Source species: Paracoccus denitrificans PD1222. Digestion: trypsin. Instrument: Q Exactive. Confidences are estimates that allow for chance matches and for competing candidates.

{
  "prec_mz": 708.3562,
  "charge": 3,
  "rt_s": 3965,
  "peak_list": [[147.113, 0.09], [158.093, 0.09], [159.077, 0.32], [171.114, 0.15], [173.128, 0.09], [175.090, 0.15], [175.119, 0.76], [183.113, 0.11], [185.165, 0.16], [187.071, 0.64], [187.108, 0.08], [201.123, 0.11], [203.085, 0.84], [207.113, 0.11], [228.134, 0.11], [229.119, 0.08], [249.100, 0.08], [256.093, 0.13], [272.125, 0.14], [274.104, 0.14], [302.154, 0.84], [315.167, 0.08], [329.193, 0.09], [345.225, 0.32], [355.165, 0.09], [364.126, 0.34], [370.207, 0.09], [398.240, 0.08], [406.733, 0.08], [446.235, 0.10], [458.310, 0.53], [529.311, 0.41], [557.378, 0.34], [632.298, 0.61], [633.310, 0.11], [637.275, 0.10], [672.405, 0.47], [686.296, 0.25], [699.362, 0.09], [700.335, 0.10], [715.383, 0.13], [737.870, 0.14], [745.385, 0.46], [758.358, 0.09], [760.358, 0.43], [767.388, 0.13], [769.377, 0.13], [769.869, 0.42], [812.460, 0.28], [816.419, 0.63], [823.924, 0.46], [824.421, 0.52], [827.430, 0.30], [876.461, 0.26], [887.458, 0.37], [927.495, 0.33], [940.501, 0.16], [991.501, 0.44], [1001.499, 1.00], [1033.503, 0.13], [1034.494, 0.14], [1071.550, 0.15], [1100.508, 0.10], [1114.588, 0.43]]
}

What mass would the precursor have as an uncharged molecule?
In daltons, 2122.047, from (m/z − 1.00728) × 3.

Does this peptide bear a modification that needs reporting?
Yes. Reportable: oxidation on M14.

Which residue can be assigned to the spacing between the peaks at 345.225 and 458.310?
Gap: 113.085 | Match: leucine or isoleucine (L/I) | Residue mass: 113.084

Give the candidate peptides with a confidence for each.
GESFGIKGEQVDGM[Oxidation]DVLAVR
Reliability: 99%
Next best: nothing close

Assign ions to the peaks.
y1 +R at 175.12, y3 +AV at 345.23, y4 +L at 458.31, y5 +V at 557.38, y6 +D at 672.41, y8 +GM[Oxidation] at 876.46, b2 +GE at 187.07, b3 +S at 274.10, b10 at 1033.50, y1-NH3 at 158.09, y8-CH4SO at 812.46, y9-CH4SO at 927.50, b3-H2O at 256.09, a2 at 159.08, int(VDG) at 272.13, int(KGE) at 315.17
Looks chimeric with: MAVINAAIGEAAER/2 at m/z 708.37, with b2 at 203.09, b3 at 302.15, y4 at 446.24, y6 at 632.30, y7 at 745.39, y8 at 816.42, y9 at 887.46, y10 at 1001.50, y11 at 1114.59